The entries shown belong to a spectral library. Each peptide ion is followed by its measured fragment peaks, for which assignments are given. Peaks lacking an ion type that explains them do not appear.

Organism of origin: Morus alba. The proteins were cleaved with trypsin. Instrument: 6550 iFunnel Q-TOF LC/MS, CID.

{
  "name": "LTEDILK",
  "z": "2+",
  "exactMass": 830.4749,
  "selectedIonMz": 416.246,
  "mass_to_charge": [84.08,86.10,130.09,147.11,187.14,197.13,215.14,245.08,260.20,326.17,373.28,407.24,431.22,441.20,459.21,488.30,572.30,599.34,617.35,700.39,718.40],
  "i": [0.02,1.00,0.04,0.13,0.17,0.02,0.34,0.02,0.02,0.01,0.03,0.25,0.01,0.02,0.02,0.06,0.01,0.01,0.40,0.04,0.40],
  "ann": ["imm. K-NH3","imm. L/I","y1-NH3","y1","a2","b2-H2O","b2","int ED","y2","b3-H2O","y3","precursor-H2O(2+)","a4","b4-H2O","b4","y4","b5","y5-H2O","y5","y6-H2O","y6"]
}
Probability correct: 0.99

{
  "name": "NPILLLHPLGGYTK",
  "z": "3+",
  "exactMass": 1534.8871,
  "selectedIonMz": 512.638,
  "mass_to_charge": [70.06,86.09,87.05,147.11,184.10,248.16,325.19,368.20,392.24,401.26,438.27,474.62,493.27,506.96,549.82,662.91,735.40],
  "i": [0.41,1.00,0.35,0.27,0.13,0.22,0.36,0.33,0.16,0.28,0.18,0.82,0.54,0.23,0.53,0.24,0.18],
  "ann": ["imm. P","imm. L/I","a1","y1","a2","y2","b3","y7(2+)","b7-H2O(2+)","b7(2+)","b4","y13(3+)","y9(2+)","precursor-NH3(3+)","y10(2+)","y12(2+)","y7"]
}
Probability correct: 0.95